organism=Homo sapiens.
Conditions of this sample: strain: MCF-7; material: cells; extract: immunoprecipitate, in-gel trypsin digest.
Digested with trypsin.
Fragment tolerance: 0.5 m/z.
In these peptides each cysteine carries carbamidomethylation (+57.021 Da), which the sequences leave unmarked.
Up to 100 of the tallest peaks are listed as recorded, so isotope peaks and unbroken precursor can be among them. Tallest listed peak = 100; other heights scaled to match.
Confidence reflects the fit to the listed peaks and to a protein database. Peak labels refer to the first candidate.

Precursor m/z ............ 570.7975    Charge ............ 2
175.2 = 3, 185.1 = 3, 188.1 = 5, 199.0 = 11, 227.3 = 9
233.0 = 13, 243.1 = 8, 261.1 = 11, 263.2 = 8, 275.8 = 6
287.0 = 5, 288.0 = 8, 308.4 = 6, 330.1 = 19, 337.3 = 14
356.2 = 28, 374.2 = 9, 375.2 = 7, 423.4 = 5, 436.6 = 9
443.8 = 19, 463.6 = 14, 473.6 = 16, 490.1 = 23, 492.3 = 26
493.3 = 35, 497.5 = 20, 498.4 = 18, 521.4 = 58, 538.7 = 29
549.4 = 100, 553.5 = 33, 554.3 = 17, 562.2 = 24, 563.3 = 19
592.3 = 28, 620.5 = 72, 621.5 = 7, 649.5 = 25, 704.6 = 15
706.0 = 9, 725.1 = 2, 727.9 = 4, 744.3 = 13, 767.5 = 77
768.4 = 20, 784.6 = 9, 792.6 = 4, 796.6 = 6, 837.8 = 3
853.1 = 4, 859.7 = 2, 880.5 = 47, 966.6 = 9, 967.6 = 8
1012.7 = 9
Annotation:
| m/z | ion |
|---|---|
| 549.4 | y5 |
| 767.5 | y7 |
| 620.5 | y6 |
| 521.4 | b4 |
| 880.5 | y8 |
| 493.3 | a4 |
| 592.3 | b5 |
| 356.2 | b3-H2O |
| 492.3 | y4 |
| 649.5 | b6 |
| 562.2 | precursor-H2O^2 |
| 768.4 | y7 M+1 |
| 261.1 | b2 |
| 374.2 | b3 |
| 966.6 | b9 |
| 243.1 | b2-H2O |
| 175.2 | y1 |
Candidate sequences:
#1 [Delta:H(2)C(2)]-FSLFAGGM[Oxidation]LR 0.90
Error: +0.6 ppm
Matched intensity: 58%
Backbone bonds with an ion: 6 of 9
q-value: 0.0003
Protein match: Transmembrane emp24 domain-containing protein 9 (TMED9, Q9BVK6)
Stretches of unproven order: F1-S2, G7-L9